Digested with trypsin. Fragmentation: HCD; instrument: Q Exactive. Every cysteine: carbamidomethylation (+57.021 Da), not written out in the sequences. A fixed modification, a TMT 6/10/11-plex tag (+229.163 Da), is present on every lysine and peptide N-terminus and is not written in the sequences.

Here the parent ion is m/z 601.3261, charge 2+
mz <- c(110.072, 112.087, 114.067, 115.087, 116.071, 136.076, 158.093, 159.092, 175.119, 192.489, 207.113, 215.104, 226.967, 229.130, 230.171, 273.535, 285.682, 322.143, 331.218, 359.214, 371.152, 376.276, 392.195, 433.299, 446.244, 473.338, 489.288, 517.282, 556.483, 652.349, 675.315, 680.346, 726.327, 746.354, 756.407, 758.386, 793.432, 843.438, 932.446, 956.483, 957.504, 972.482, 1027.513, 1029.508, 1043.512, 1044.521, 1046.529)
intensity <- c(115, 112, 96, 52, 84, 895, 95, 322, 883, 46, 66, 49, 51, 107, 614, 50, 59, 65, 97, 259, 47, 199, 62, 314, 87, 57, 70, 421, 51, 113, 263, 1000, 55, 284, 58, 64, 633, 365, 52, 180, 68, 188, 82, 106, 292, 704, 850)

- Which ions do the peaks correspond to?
  175.119 = y1 +R, 756.407 = y6, 843.438 = y7 +S, 359.214 = b1 +E, 446.244 = b2 +S, 517.282 = b3 +A, 680.346 = b4 +Y, 793.432 = b5 +L, 158.093 = y1-NH3, 229.130 = y2-NH3, 392.195 = y3-NH3, 331.218 = a1, 489.288 = a3, 652.349 = a4, 112.087 = imm(R-NH3), 136.076 = imm(Y), 230.171 = cleaved tag

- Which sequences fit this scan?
  * ESAYLYAR | almost certain, 99%

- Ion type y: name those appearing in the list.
  y1, y6 and y7.